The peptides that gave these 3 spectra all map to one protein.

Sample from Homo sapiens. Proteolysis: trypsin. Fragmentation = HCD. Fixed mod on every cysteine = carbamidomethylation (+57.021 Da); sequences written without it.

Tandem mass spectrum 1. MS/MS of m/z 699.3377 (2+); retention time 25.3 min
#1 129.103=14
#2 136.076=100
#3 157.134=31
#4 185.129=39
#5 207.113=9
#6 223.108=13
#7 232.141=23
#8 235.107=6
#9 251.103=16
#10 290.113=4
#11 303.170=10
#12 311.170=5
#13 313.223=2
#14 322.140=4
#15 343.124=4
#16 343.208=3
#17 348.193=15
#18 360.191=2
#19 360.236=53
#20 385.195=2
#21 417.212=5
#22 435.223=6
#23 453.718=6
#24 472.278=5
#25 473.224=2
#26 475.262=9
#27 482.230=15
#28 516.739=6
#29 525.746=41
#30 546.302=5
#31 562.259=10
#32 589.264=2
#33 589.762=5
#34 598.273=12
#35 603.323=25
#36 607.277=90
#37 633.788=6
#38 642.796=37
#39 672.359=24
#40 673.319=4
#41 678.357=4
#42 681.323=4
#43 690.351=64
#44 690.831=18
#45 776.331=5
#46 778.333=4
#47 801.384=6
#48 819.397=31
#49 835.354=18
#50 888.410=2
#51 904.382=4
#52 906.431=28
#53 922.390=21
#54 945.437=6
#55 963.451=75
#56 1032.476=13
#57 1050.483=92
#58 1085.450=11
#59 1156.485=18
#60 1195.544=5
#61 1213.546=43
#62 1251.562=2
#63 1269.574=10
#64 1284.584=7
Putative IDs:
#1 LAYSGSESGADGRK [firm]
Fragment assignments:
#1 129.103=14 y1-H2O
#2 136.076=100 imm Y
#3 157.134=31 a2
#4 185.129=39 b2
#5 207.113=9 int. AY-CO
#6 223.108=13 int. YS-CO
#7 232.141=23 n/a
#8 235.107=6 int. AY
#9 251.103=16 int. YS
#10 290.113=4 n/a
#11 303.170=10 n/a
#12 311.170=5 n/a
#13 313.223=2 n/a
#14 322.140=4 int. AYS
#15 343.124=4 n/a
#16 343.208=3 y3-NH3
#17 348.193=15 b3
#18 360.191=2 n/a
#19 360.236=53 y3
#20 385.195=2 n/a
#21 417.212=5 b4-H2O
#22 435.223=6 b4
#23 453.718=6 y9^2+
#24 472.278=5 n/a
#25 473.224=2 y10-H2O^2+
#26 475.262=9 y4
#27 482.230=15 y10^2+
#28 516.739=6 y11-H2O^2+
#29 525.746=41 y11^2+
#30 546.302=5 y5
#31 562.259=10 n/a
#32 589.264=2 n/a
#33 589.762=5 n/a
#34 598.273=12 y12-H2O^2+
#35 603.323=25 y6
#36 607.277=90 y12^2+
#37 633.788=6 y13-H2O^2+
#38 642.796=37 y13^2+
#39 672.359=24 n/a
#40 673.319=4 n/a
#41 678.357=4 n/a
#42 681.323=4 n/a
#43 690.351=64 y7
#44 690.831=18 parent-NH3^2+
#45 776.331=5 n/a
#46 778.333=4 n/a
#47 801.384=6 y8-H2O
#48 819.397=31 y8
#49 835.354=18 n/a
#50 888.410=2 y9-H2O
#51 904.382=4 n/a
#52 906.431=28 y9
#53 922.390=21 n/a
#54 945.437=6 y10-H2O
#55 963.451=75 y10
#56 1032.476=13 y11-H2O
#57 1050.483=92 y11
#58 1085.450=11 n/a
#59 1156.485=18 n/a
#60 1195.544=5 y12-H2O
#61 1213.546=43 y12
#62 1251.562=2 b13
#63 1269.574=10 n/a
#64 1284.584=7 y13

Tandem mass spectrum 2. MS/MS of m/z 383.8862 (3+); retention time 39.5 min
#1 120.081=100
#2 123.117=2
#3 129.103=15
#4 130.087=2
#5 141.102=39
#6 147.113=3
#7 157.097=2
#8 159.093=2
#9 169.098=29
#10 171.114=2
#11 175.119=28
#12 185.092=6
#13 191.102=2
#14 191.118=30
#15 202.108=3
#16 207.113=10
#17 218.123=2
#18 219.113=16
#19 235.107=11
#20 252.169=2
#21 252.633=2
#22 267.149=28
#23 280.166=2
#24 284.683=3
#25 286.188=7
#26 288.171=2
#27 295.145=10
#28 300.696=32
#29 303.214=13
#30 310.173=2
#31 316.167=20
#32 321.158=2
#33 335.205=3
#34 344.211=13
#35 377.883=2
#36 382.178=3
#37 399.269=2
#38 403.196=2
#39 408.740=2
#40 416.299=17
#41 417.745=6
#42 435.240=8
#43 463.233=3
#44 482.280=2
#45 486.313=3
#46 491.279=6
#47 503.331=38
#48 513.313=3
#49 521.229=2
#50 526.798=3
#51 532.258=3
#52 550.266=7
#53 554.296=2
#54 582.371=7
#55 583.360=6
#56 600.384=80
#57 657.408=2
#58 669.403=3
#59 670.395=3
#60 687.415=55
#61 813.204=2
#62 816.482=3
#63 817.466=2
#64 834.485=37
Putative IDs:
#1 PAFFSPSLKR [firm]
Fragment assignments:
#1 120.081=100 imm F
#2 123.117=2 n/a
#3 129.103=15 n/a
#4 130.087=2 n/a
#5 141.102=39 a2
#6 147.113=3 n/a
#7 157.097=2 int. SP-CO
#8 159.093=2 n/a
#9 169.098=29 b2
#10 171.114=2 n/a
#11 175.119=28 y1
#12 185.092=6 int. SP
#13 191.102=2 n/a
#14 191.118=30 int. AF-CO
#15 202.108=3 n/a
#16 207.113=10 int. FS-CO
#17 218.123=2 n/a
#18 219.113=16 int. AF
#19 235.107=11 int. FS
#20 252.169=2 y4^2+
#21 252.633=2 n/a
#22 267.149=28 int. FF-CO
#23 280.166=2 n/a
#24 284.683=3 n/a
#25 286.188=7 y2-NH3
#26 288.171=2 a3
#27 295.145=10 int. FF
#28 300.696=32 y5^2+
#29 303.214=13 y2
#30 310.173=2 n/a
#31 316.167=20 b3
#32 321.158=2 n/a
#33 335.205=3 y6-H2O^2+
#34 344.211=13 y6^2+
#35 377.883=2 parent-H2O^3+
#36 382.178=3 int. FFS
#37 399.269=2 y3-NH3
#38 403.196=2 n/a
#39 408.740=2 y7-H2O^2+
#40 416.299=17 y3
#41 417.745=6 y7^2+
#42 435.240=8 a4
#43 463.233=3 b4
#44 482.280=2 y8-H2O^2+
#45 486.313=3 n/a
#46 491.279=6 y8^2+
#47 503.331=38 y4
#48 513.313=3 n/a
#49 521.229=2 n/a
#50 526.798=3 y9^2+
#51 532.258=3 b5-H2O
#52 550.266=7 b5
#53 554.296=2 n/a
#54 582.371=7 y5-H2O
#55 583.360=6 y5-NH3
#56 600.384=80 y5
#57 657.408=2 n/a
#58 669.403=3 y6-H2O
#59 670.395=3 y6-NH3
#60 687.415=55 y6
#61 813.204=2 n/a
#62 816.482=3 n/a
#63 817.466=2 n/a
#64 834.485=37 y7

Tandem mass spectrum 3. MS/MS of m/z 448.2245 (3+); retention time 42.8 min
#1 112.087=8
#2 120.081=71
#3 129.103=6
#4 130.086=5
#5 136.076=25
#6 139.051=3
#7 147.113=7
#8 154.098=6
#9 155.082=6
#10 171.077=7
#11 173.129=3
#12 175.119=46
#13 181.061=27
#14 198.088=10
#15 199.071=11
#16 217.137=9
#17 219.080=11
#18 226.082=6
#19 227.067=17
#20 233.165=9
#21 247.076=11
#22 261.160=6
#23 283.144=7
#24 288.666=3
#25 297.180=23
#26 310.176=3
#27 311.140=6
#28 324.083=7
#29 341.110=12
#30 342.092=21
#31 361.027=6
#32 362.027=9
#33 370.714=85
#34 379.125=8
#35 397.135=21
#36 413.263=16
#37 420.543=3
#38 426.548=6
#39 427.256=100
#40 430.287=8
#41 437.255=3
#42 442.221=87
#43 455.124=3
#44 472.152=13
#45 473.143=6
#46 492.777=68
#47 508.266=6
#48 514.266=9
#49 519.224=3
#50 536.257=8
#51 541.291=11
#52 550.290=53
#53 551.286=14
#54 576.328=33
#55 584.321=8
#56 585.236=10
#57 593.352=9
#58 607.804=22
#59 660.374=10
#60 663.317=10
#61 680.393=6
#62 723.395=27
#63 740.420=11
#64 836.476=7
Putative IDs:
#1 QDDMLFYVRR [firm]
Fragment assignments:
#1 112.087=8 imm R-NH3
#2 120.081=71 imm F
#3 129.103=6 n/a
#4 130.086=5 n/a
#5 136.076=25 imm Y
#6 139.051=3 n/a
#7 147.113=7 n/a
#8 154.098=6 n/a
#9 155.082=6 n/a
#10 171.077=7 n/a
#11 173.129=3 n/a
#12 175.119=46 y1
#13 181.061=27 n/a
#14 198.088=10 n/a
#15 199.071=11 n/a
#16 217.137=9 n/a
#17 219.080=11 int. DM-CO
#18 226.082=6 b2-H2O
#19 227.067=17 b2-NH3
#20 233.165=9 int. LF-CO
#21 247.076=11 int. DM
#22 261.160=6 int. LF
#23 283.144=7 int. FY-CO
#24 288.666=3 y4-NH3^2+
#25 297.180=23 y4^2+
#26 310.176=3 n/a
#27 311.140=6 int. FY
#28 324.083=7 n/a
#29 341.110=12 b3-H2O
#30 342.092=21 b3-NH3
#31 361.027=6 n/a
#32 362.027=9 n/a
#33 370.714=85 y5^2+
#34 379.125=8 n/a
#35 397.135=21 n/a
#36 413.263=16 y3-NH3
#37 420.543=3 n/a
#38 426.548=6 n/a
#39 427.256=100 y6^2+
#40 430.287=8 y3
#41 437.255=3 n/a
#42 442.221=87 parent-H2O^3+
#43 455.124=3 n/a
#44 472.152=13 b4-H2O
#45 473.143=6 n/a
#46 492.777=68 y7^2+
#47 508.266=6 n/a
#48 514.266=9 n/a
#49 519.224=3 n/a
#50 536.257=8 n/a
#51 541.291=11 n/a
#52 550.290=53 y8^2+
#53 551.286=14 n/a
#54 576.328=33 y4-NH3
#55 584.321=8 n/a
#56 585.236=10 b5-H2O
#57 593.352=9 y4
#58 607.804=22 y9^2+
#59 660.374=10 n/a
#60 663.317=10 n/a
#61 680.393=6 n/a
#62 723.395=27 y5-NH3
#63 740.420=11 y5
#64 836.476=7 y6-NH3

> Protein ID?
Uncharacterized protein KIAA0930 (KIAA0930, Q6ICG6).

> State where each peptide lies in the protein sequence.
QDDMLFYVRR (48-57), LAYSGSESGADGRK (59-72), PAFFSPSLKR (300-309).

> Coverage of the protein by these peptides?
8% coverage, from 34 of 404 residues.